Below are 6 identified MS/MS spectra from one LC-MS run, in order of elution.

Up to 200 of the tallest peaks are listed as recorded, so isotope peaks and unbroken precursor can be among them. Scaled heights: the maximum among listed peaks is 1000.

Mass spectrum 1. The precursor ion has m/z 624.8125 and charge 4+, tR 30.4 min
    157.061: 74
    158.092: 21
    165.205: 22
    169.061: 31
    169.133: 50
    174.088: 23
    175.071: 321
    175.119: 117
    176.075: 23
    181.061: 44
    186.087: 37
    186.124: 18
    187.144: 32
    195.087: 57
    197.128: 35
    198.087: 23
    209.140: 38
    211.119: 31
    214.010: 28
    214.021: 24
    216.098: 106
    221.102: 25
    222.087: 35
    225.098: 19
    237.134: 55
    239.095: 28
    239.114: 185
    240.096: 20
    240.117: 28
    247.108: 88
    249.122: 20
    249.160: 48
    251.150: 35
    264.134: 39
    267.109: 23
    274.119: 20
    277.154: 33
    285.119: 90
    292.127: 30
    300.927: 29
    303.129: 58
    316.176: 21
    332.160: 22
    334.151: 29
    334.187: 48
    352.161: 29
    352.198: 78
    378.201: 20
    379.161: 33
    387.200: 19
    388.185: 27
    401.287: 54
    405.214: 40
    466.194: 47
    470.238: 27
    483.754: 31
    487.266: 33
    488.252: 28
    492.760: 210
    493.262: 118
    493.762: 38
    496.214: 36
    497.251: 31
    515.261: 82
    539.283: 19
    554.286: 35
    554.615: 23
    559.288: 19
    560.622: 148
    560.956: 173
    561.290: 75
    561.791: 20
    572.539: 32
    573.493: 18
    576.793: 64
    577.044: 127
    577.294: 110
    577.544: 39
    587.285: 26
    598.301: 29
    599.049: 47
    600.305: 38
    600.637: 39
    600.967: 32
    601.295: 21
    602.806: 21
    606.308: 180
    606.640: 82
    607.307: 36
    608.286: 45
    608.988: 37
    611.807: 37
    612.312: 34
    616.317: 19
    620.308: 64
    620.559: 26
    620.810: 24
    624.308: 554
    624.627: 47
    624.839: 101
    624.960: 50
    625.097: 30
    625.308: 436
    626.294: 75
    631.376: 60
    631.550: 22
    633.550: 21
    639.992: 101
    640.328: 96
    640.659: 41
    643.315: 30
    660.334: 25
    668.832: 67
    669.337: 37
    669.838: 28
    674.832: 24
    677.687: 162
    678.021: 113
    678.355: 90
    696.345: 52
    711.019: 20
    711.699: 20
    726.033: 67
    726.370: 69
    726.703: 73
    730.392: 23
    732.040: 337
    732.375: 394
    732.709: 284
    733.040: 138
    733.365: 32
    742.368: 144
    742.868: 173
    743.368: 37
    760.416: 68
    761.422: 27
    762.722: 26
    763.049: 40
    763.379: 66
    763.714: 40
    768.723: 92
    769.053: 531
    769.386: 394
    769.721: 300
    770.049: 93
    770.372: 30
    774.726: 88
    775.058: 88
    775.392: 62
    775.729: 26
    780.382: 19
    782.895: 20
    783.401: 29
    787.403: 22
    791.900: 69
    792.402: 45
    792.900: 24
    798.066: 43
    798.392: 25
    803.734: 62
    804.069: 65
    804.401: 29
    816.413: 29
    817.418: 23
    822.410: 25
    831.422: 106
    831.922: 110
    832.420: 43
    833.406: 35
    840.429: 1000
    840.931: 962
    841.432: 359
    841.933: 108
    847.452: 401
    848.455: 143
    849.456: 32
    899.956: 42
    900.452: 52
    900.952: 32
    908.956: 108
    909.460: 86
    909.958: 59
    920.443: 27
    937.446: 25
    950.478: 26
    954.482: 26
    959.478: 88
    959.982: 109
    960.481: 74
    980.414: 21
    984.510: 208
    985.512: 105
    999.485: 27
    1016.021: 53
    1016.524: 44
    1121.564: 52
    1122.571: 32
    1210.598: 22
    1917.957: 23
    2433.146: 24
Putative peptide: SSQYLTHPVFNTHHSETEILR
Est. probability: 99%
Other contenders: none in contention
Peak assignments:
b2-H2O: 157.061
y1-NH3: 158.092
internal PV-CO: 169.133
b2: 175.071
y1: 175.119
b2 M+1: 176.075
internal PV: 197.128
internal SQ-H2O: 198.087
internal TH-CO: 211.119
internal SQ: 216.098
internal TH-H2O: 221.102
internal HS: 225.098
internal TH: 239.114
internal TH M+1: 240.117
internal YL-CO: 249.160
internal QY-CO: 264.134
internal YL: 277.154
b3-H2O: 285.119
internal QY: 292.127
b3: 303.129
internal HPV: 334.187
internal LTH: 352.198
internal YLT: 378.201
internal SQY: 379.161
y3: 401.287
internal QYL: 405.214
b4: 466.194
y8-H2O++: 483.754
y8++: 492.760
y8++ M+1: 493.262
y8++ M+2: 493.762
internal YLTH: 515.261
internal PVFNT: 559.288
y14+++: 560.622
y14+++ M+1: 560.956
y14+++ M+2: 561.290
y10-H2O++: 602.806
y15+++: 606.308
y15+++ M+1: 606.640
y10++: 611.807
y10++ M+1: 612.312
prec-H2O++++: 620.308
prec-NH3++++: 620.559
prec-NH3++++ M+1: 620.810
y5: 631.376
y16+++: 639.992
y16+++ M+1: 640.328
y16+++ M+2: 640.659
y11++: 668.832
y11++ M+1: 669.337
y11++ M+2: 669.838
y17+++: 677.687
y17+++ M+1: 678.021
y17+++ M+2: 678.355
internal PVFNTH: 696.345
y18+++: 732.040
y18+++ M+1: 732.375
y18+++ M+2: 732.709
y18+++ M+3: 733.040
y12-H2O++: 733.365
y12++: 742.368
y12++ M+1: 742.868
y12++ M+2: 743.368
y6: 760.416
y6 M+1: 761.422
y19+++: 774.726
y19+++ M+1: 775.058
y19+++ M+2: 775.392
y19+++ M+3: 775.729
y13-H2O++: 782.895
y13-H2O++ M+1: 783.401
y13++: 791.900
y13++ M+1: 792.402
y13++ M+2: 792.900
y20+++: 803.734
y20+++ M+1: 804.069
y20+++ M+2: 804.401
y14-H2O++: 831.422
y14-H2O++ M+1: 831.922
y14-H2O++ M+2: 832.420
y14++: 840.429
y14++ M+1: 840.931
y14++ M+2: 841.432
y14++ M+3: 841.933
y7: 847.452
y7 M+1: 848.455
y7 M+2: 849.456
y15-H2O++: 899.956
y15-NH3++: 900.452
y15-NH3++ M+1: 900.952
y15++: 908.956
y15++ M+1: 909.460
y15++ M+2: 909.958
y16-H2O++: 950.478
y16++: 959.478
y16++ M+1: 959.982
y16++ M+2: 960.481
y8: 984.510
y8 M+1: 985.512
y17++: 1016.021
y17++ M+1: 1016.524
y9: 1121.564
y9 M+1: 1122.571
y16: 1917.957

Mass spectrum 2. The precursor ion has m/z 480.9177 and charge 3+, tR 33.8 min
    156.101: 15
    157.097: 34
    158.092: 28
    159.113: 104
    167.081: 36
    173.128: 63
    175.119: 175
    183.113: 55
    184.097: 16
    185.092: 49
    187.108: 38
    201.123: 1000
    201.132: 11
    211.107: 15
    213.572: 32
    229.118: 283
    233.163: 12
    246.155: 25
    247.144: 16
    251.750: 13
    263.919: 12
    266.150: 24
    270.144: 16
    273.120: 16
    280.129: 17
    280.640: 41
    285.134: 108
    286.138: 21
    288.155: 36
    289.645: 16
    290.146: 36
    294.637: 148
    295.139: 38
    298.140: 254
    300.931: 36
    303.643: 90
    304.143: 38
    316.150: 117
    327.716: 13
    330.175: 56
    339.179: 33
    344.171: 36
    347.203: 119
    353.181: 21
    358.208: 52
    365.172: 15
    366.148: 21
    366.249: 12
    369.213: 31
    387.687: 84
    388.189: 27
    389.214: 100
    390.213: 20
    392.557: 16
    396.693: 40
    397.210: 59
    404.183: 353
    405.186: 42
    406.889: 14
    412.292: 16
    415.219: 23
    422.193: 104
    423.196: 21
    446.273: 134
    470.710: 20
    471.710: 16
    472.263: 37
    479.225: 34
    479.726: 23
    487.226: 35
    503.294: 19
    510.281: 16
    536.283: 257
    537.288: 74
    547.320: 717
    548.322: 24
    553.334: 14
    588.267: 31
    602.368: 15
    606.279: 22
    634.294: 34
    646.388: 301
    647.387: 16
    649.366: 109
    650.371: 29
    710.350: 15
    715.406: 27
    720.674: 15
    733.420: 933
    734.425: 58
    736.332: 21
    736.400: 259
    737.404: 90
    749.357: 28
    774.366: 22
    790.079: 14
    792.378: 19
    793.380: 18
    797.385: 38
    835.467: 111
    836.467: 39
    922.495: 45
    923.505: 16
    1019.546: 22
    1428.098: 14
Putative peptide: HFHPSVSLFVDR
Est. probability: 99%
Other contenders: none in contention
Peak assignments:
y1-NH3: 158.092
y1: 175.119
y2-NH3: 273.120
b2: 285.134
b2 M+1: 286.138
y2: 290.146
b5-H2O++: 294.637
b5-H2O++ M+1: 295.139
b5++: 303.643
b5++ M+1: 304.143
b6-H2O++: 344.171
b6++: 353.181
b7-H2O++: 387.687
b7-H2O++ M+1: 388.189
y3: 389.214
b7++: 396.693
b3-H2O: 404.183
b3-H2O M+1: 405.186
b3: 422.193
b3 M+1: 423.196
y9++: 510.281
y4: 536.283
y4 M+1: 537.288
b5-H2O: 588.267
b5: 606.279
y5: 649.366
y5 M+1: 650.371
y6: 736.400
y6 M+1: 737.404
b7-H2O: 774.366
b7: 792.378
b7 M+1: 793.380
y7: 835.467
y7 M+1: 836.467
y8: 922.495
y8 M+1: 923.505
y9: 1019.546

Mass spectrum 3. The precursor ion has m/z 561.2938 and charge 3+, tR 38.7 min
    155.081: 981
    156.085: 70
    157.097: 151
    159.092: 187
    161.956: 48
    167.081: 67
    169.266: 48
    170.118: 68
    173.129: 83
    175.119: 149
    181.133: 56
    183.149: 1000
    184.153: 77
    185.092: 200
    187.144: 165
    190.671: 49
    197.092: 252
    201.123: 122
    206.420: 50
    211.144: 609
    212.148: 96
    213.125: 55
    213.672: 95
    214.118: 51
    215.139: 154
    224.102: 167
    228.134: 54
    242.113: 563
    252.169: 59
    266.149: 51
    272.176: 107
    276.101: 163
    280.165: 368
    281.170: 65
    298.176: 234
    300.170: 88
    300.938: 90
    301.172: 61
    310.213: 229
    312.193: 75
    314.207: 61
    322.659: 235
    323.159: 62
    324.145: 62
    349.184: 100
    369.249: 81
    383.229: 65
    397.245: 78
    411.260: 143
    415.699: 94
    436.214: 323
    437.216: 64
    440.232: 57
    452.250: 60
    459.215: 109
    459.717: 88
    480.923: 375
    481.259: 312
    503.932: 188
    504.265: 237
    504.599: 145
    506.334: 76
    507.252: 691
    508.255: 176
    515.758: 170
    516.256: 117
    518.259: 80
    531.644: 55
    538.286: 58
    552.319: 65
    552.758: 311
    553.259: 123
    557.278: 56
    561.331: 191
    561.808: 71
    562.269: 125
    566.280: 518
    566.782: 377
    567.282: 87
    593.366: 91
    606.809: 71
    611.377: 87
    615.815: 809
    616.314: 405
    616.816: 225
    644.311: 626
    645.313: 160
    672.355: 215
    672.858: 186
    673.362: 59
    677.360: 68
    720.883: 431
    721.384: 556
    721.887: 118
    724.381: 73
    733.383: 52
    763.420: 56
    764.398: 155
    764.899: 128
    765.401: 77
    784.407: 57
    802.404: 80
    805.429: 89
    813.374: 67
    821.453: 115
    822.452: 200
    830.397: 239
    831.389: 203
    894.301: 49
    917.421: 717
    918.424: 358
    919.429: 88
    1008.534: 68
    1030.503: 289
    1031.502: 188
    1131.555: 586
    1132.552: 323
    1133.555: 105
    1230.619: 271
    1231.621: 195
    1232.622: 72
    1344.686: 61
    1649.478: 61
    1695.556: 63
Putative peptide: GPSPIVTLSWHASSSR
Est. probability: 99%
Other contenders: none in contention
Peak assignments:
b2: 155.081
b2 M+1: 156.085
internal PS-CO: 157.097
immonium W: 159.092
internal PS-H2O: 167.081
internal VT-CO: 173.129
y1: 175.119
internal PI-CO: 183.149
internal PI-CO M+1: 184.153
internal PS: 185.092
internal TL-CO: 187.144
internal VT: 201.123
internal PI: 211.144
internal PI M+1: 212.148
a3: 214.118
internal TL: 215.139
b3-H2O: 224.102
b3: 242.113
internal SPI-H2O: 280.165
internal SPI-H2O M+1: 281.170
internal SPI: 298.176
internal PIV: 310.213
internal IVT: 314.207
y6++: 322.659
y6++ M+1: 323.159
internal WH: 324.145
y3: 349.184
internal SPIV: 397.245
internal PIVT: 411.260
y7++: 415.699
y4: 436.214
y4 M+1: 437.216
b5: 452.250
y8++: 459.215
y8++ M+1: 459.717
y13+++: 480.923
y13+++ M+1: 481.259
y5: 507.252
y5 M+1: 508.255
y9++: 515.758
y9++ M+1: 516.256
y10-H2O++: 557.278
y10++: 566.280
y10++ M+1: 566.782
y10++ M+2: 567.282
y11-H2O++: 606.809
internal PIVTLS: 611.377
y11++: 615.815
y11++ M+1: 616.314
y11++ M+2: 616.816
y6: 644.311
y6 M+1: 645.313
y12++: 672.355
y12++ M+1: 672.858
y12++ M+2: 673.362
y13++: 720.883
y13++ M+1: 721.384
y13++ M+2: 721.887
y14++: 764.398
y14++ M+1: 764.899
y14++ M+2: 765.401
y7: 830.397
y8: 917.421
y8 M+1: 918.424
y8 M+2: 919.429
y9: 1030.503
y9 M+1: 1031.502
y10: 1131.555
y10 M+1: 1132.552
y10 M+2: 1133.555
y11: 1230.619
y11 M+1: 1231.621
y11 M+2: 1232.622

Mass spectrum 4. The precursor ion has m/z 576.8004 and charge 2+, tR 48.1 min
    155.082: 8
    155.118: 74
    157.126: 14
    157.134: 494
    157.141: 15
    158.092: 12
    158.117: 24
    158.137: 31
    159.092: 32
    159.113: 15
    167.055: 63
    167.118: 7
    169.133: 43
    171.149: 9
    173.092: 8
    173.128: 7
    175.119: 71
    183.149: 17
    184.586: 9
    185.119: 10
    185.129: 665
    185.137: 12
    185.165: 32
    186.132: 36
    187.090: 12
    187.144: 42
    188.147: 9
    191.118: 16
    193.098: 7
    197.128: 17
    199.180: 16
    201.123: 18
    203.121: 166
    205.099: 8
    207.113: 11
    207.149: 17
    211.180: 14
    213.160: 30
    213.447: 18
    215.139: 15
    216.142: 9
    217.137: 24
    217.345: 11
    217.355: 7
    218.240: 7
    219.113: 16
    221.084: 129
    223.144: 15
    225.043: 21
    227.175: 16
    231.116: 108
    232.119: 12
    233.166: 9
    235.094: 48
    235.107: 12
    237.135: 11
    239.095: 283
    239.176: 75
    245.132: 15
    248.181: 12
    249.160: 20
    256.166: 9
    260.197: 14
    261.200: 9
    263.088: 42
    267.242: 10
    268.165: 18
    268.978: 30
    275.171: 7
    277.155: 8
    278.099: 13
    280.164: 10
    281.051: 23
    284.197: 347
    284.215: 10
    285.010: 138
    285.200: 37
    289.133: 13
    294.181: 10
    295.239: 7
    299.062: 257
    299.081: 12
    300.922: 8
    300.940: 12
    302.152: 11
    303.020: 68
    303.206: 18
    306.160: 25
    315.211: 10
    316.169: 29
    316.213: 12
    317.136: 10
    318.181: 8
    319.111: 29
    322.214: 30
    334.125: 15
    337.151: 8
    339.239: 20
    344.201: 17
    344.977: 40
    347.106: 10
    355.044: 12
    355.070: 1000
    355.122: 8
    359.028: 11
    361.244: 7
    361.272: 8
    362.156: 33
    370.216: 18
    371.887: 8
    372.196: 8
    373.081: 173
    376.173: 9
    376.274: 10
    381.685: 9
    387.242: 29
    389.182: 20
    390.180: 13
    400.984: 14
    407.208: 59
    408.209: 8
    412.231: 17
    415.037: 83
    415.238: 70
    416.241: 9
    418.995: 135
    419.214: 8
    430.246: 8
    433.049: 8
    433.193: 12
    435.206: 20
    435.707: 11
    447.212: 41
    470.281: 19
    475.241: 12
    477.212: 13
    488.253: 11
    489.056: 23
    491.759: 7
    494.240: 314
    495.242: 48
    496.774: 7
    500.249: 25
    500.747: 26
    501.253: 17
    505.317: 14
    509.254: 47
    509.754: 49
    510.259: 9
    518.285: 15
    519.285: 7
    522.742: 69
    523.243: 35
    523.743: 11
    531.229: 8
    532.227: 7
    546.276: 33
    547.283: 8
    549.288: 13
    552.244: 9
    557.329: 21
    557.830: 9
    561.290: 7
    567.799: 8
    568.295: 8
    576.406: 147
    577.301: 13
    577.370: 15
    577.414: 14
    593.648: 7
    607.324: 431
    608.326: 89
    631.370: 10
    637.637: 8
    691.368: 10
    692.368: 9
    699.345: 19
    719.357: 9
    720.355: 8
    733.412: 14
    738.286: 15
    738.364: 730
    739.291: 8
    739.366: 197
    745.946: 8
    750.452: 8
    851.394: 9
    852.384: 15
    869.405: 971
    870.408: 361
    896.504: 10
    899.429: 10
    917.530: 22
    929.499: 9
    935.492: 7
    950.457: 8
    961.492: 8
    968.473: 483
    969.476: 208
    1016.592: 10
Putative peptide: ALVMMISTMR
Est. probability: 99%
Other contenders: none in contention
Peak assignments:
a2: 157.134
y1-NH3: 158.092
b2-H2O: 167.118
internal IS-CO: 173.128
y1: 175.119
b2: 185.129
internal LV-CO: 185.165
b2 M+1: 186.132
internal IS: 201.123
internal VM-CO: 203.121
internal LV: 213.160
internal MI-CO: 217.137
internal VM: 231.116
internal VM M+1: 232.119
internal MM-CO: 235.094
internal MI: 245.132
internal MM: 263.088
b3: 284.197
b3 M+1: 285.200
y2-NH3: 289.133
y2: 306.160
internal LVM: 344.201
internal VMM: 362.156
internal MMI: 376.173
a4: 387.242
y3-NH3: 390.180
y3: 407.208
y3 M+1: 408.209
b4: 415.238
b4 M+1: 416.241
y7++: 435.206
y7++ M+1: 435.707
internal LVMM: 475.241
y4-NH3: 477.212
y4: 494.240
y4 M+1: 495.242
a5: 518.285
a5 M+1: 519.285
b5: 546.276
b5 M+1: 547.283
prec-H2O++: 567.799
y5: 607.324
y5 M+1: 608.326
y6: 738.364
y6 M+1: 739.366
y7-H2O: 851.394
y7-NH3: 852.384
y7: 869.405
y7 M+1: 870.408
y8-H2O: 950.457
y8: 968.473
y8 M+1: 969.476

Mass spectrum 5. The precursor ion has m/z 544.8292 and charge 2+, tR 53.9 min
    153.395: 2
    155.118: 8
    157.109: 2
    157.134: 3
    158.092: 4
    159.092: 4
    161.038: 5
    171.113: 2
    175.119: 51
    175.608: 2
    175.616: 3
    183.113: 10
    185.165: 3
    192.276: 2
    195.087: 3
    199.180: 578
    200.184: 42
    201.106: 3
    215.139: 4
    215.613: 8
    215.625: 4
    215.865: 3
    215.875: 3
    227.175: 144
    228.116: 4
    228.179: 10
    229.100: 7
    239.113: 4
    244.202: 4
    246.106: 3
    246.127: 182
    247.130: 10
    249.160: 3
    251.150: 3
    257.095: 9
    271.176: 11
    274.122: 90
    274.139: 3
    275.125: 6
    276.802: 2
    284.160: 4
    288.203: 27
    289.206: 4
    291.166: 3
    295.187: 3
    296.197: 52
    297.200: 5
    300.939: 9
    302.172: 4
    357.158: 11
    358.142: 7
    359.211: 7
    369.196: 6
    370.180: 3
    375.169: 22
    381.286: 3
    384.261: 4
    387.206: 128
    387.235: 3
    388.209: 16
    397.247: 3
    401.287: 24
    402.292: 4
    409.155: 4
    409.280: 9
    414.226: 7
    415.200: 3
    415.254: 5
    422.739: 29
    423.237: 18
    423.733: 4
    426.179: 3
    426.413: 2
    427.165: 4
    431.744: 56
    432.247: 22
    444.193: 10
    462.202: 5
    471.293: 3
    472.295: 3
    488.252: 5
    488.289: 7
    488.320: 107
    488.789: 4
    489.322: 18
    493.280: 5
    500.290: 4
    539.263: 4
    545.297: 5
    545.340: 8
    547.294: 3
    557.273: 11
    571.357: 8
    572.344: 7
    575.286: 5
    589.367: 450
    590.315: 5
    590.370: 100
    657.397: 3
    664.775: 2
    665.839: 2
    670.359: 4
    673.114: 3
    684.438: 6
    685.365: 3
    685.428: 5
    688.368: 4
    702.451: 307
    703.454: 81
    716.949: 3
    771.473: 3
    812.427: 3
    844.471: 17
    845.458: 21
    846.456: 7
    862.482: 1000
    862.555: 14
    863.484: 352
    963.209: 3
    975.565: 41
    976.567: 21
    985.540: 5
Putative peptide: LIC[Carbamidomethyl]ITSILR
Est. probability: 99%
Other contenders: none in contention
Peak assignments:
y1-H2O: 157.109
y1-NH3: 158.092
y1: 175.119
a2: 199.180
a2 M+1: 200.184
internal IT: 215.139
b2: 227.175
b2 M+1: 228.179
internal IC[Carbamidomethyl]-CO: 246.127
internal IC[Carbamidomethyl]-CO M+1: 247.130
y2-NH3: 271.176
internal IC[Carbamidomethyl]: 274.122
internal IC[Carbamidomethyl] M+1: 275.125
internal ITS-H2O: 284.160
y2: 288.203
y2 M+1: 289.206
y5++: 295.187
internal ITS: 302.172
internal C[Carbamidomethyl]IT-H2O: 357.158
a3: 359.211
b3-H2O: 369.196
internal C[Carbamidomethyl]IT: 375.169
y3-NH3: 384.261
b3: 387.206
b3 M+1: 388.209
y3: 401.287
y3 M+1: 402.292
internal ITSI: 415.254
y7-H2O++: 422.739
y7-H2O++ M+1: 423.237
y7++: 431.744
y7++ M+1: 432.247
internal C[Carbamidomethyl]ITS: 462.202
y4-NH3: 471.293
a4: 472.295
internal IC[Carbamidomethyl]IT: 488.252
y8++: 488.289
y4: 488.320
y8++ M+1: 488.789
y4 M+1: 489.322
b4: 500.290
y5-H2O: 571.357
y5-NH3: 572.344
y5: 589.367
y5 M+1: 590.370
b6-H2O: 670.359
y6-H2O: 684.438
y6-NH3: 685.428
b6: 688.368
y6: 702.451
y6 M+1: 703.454
y7-H2O: 844.471
y7-NH3: 845.458
y7-NH3 M+1: 846.456
y7: 862.482
y7 M+1: 863.484
y8: 975.565
y8 M+1: 976.567

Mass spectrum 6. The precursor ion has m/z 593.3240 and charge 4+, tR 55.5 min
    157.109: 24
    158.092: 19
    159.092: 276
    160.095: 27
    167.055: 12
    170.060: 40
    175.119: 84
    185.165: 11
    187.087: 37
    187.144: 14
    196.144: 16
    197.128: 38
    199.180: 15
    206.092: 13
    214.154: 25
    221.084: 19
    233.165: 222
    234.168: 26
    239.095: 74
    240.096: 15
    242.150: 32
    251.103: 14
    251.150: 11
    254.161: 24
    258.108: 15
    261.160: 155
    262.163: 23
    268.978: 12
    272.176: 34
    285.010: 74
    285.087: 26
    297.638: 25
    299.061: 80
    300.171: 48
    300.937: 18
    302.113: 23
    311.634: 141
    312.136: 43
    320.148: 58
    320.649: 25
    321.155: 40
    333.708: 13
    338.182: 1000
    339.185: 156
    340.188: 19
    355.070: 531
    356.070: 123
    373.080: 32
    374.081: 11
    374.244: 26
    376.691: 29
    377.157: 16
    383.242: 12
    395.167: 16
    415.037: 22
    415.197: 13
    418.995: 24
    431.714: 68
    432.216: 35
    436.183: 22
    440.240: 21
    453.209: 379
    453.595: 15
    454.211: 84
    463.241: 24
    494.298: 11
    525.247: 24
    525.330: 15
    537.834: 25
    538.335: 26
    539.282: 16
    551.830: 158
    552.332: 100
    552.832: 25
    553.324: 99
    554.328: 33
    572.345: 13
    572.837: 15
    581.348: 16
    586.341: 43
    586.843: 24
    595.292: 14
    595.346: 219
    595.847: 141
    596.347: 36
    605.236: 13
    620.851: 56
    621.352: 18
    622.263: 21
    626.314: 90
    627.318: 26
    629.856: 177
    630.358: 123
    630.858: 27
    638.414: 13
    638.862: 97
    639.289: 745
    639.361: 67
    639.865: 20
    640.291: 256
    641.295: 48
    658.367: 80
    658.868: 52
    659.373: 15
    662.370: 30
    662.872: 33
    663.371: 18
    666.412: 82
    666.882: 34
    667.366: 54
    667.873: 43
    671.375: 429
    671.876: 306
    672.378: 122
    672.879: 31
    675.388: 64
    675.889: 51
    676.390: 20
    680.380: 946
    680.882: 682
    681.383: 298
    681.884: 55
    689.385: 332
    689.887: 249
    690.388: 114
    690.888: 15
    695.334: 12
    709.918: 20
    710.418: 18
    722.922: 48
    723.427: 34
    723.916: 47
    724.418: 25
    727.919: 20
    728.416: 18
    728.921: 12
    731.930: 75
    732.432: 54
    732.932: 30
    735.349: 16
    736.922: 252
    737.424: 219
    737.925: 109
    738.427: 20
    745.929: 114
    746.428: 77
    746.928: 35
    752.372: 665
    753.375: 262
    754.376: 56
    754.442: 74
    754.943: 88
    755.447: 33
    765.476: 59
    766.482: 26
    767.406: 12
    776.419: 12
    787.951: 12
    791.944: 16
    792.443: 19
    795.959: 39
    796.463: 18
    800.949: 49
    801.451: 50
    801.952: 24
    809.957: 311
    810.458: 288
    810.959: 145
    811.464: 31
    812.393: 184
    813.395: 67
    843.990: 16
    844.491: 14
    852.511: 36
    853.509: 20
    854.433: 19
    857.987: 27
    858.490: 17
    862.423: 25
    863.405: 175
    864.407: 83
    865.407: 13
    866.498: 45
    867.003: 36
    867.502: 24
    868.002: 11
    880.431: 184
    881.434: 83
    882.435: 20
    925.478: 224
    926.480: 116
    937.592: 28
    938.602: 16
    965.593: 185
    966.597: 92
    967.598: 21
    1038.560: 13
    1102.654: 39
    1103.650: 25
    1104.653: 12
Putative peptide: RPWILVSLHSSTIQLWDYR
Est. probability: 99%
Other contenders: none in contention
Peak assignments:
y1-H2O: 157.109
y1-NH3: 158.092
immonium W: 159.092
immonium W M+1: 160.095
y1: 175.119
internal IQ-CO: 214.154
internal IQ: 242.150
internal LH: 251.150
b2: 254.161
internal WI-CO: 272.176
internal WI: 300.171
internal WD: 302.113
y4-NH3++: 311.634
y4-NH3++ M+1: 312.136
y4++: 320.148
y4++ M+1: 320.649
b5++: 333.708
y2: 338.182
y2 M+1: 339.185
y2 M+2: 340.188
y5++: 376.691
b6++: 383.242
internal LWD: 415.197
y6-H2O++: 431.714
y6-H2O++ M+1: 432.216
y3-NH3: 436.183
b3: 440.240
y3: 453.209
y3 M+1: 454.211
a4: 525.330
b9++: 551.830
b9++ M+1: 552.332
b9++ M+2: 552.832
b4: 553.324
b4 M+1: 554.328
b10-H2O++: 586.341
b10-H2O++ M+1: 586.843
b10++: 595.346
b10++ M+1: 595.847
b10++ M+2: 596.347
y4-NH3: 622.263
b11-H2O++: 629.856
b11-H2O++ M+1: 630.358
b11-H2O++ M+2: 630.858
a5: 638.414
b11++: 638.862
y4: 639.289
b11++ M+1: 639.361
b11++ M+2: 639.865
y4 M+1: 640.291
y4 M+2: 641.295
b5: 666.412
b12-H2O++: 680.380
b12-H2O++ M+1: 680.882
b12-H2O++ M+2: 681.383
b12-H2O++ M+3: 681.884
b12++: 689.385
b12++ M+1: 689.887
b12++ M+2: 690.388
b12++ M+3: 690.888
y5-NH3: 735.349
b13-H2O++: 736.922
b13-H2O++ M+1: 737.424
b13-H2O++ M+2: 737.925
b13-H2O++ M+3: 738.427
b13++: 745.929
b13++ M+1: 746.428
b13++ M+2: 746.928
y5: 752.372
y5 M+1: 753.375
y5 M+2: 754.376
b6: 765.476
b6 M+1: 766.482
b14-H2O++: 800.949
b14-H2O++ M+1: 801.451
b14-H2O++ M+2: 801.952
b14++: 809.957
b14++ M+1: 810.458
b14++ M+2: 810.959
b14++ M+3: 811.464
b7: 852.511
b7 M+1: 853.509
b15-NH3++: 857.987
b15-NH3++ M+1: 858.490
y6-H2O: 862.423
y6-NH3: 863.405
y6-NH3 M+1: 864.407
y6-NH3 M+2: 865.407
b15++: 866.498
b15++ M+1: 867.003
b15++ M+2: 867.502
b15++ M+3: 868.002
y6: 880.431
y6 M+1: 881.434
y6 M+2: 882.435
a8: 937.592
a8 M+1: 938.602
b8: 965.593
b8 M+1: 966.597
b8 M+2: 967.598
b9: 1102.654
b9 M+1: 1103.650
b9 M+2: 1104.653

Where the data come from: Sample details: organism: Botrytis cinerea; strain: B05.10; material: mycelium; genotype: wild type; medium: YEPD; extract: anti-lactyllysine enriched tryptic peptides. The digesting enzyme was trypsin. Acquisition details: instrument Q Exactive HF, fragmentation HCD.